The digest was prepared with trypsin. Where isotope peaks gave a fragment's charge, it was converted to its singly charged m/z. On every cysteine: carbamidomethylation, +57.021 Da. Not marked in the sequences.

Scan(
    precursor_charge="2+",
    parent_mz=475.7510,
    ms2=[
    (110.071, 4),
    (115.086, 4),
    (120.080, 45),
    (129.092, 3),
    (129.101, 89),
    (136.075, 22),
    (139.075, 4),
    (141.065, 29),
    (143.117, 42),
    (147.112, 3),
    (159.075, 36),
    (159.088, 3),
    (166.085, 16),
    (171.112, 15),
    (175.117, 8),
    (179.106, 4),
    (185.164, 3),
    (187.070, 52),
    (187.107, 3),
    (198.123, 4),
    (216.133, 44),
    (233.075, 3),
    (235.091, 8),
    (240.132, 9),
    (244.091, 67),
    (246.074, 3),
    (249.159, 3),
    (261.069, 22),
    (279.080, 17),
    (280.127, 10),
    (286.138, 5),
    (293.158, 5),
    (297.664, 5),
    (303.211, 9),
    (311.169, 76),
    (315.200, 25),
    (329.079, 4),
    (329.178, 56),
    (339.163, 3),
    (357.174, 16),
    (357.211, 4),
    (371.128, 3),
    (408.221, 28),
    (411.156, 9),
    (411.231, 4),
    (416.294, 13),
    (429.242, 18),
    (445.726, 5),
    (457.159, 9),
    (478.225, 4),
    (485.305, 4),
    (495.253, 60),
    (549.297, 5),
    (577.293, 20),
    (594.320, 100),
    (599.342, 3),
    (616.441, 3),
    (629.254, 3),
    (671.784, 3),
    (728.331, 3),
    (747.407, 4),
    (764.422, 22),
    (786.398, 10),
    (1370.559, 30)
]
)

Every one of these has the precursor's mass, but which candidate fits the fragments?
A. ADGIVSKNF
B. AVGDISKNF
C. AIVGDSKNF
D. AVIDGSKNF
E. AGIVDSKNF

A, sequence ADGIVSKNF. Per candidate, the matched b and y ions number 10 for A, 5 for B, 4 for C, 5 for D and 4 for E.

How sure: firm
Peak identities:
mz,ion
120.080,Imm-F
143.117,GI-CO internal
159.075,a2
166.085,y1
171.112,GI internal
187.070,b2
187.107,VS internal
198.123,SK-H2O internal
216.133,SK internal
244.091,b3
280.127,y2
286.138,DGI internal
297.664,y5^2
315.200,VSK internal
329.178,a4
339.163,b4-H2O
357.174,b4
357.211,GIVS internal
408.221,y3
429.242,VSKN internal
478.225,y4-NH3
495.253,y4
577.293,y5-NH3
594.320,y5
764.422,y7